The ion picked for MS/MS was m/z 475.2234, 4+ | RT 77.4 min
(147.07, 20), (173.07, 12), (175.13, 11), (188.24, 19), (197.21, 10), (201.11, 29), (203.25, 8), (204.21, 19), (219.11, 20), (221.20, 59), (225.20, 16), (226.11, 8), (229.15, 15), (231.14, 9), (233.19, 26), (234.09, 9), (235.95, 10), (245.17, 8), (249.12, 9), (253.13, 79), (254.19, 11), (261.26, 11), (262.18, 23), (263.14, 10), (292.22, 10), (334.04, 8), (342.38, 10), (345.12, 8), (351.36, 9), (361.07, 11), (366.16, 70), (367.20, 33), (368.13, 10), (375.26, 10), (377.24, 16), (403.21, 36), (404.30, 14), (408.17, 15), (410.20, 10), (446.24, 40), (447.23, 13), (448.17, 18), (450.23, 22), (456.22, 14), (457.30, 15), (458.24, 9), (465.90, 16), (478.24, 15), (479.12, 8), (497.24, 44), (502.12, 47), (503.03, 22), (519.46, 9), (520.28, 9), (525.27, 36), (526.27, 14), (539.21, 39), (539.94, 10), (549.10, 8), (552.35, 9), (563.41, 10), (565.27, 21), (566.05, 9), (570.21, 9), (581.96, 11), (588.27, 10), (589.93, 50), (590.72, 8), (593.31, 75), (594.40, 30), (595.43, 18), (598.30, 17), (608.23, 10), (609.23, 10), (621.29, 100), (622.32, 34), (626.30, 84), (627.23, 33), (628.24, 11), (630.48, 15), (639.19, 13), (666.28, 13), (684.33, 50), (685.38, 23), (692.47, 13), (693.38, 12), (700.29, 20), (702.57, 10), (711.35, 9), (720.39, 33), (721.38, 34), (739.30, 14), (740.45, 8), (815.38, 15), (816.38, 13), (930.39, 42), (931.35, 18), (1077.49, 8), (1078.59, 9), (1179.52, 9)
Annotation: y1 147.07, y2 262.18, a3 375.26, b3 403.21, b11+++ or a4 446.24, y4 448.17, b4-H2O 456.22, y8++ 465.90, y9++ 539.21, y5 563.41, y10++ 589.93, b5 621.29, b5 isotope 622.32, y11++ 639.19, y6 700.29, b6 720.39, y7 815.38, y8 930.39, y8 isotope 931.35, y9 1077.49
Proposed sequence: [Acetyl]-RGFAFVTFDDHDSVDK
Assignment confidence: more likely than not
Measured neutral mass: 1896.864 Da

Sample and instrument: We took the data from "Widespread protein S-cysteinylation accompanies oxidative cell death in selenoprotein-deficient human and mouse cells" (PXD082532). Species listed for the study: Homo sapiens and Mus musculus. Sample conditions: extract: in-gel tryptic digest. The proteins had been digested by trypsin. Spectra were recorded on Orbitrap Fusion Lumos using HCD fragmentation. MS2 resolution: low (0.5 m/z tolerance).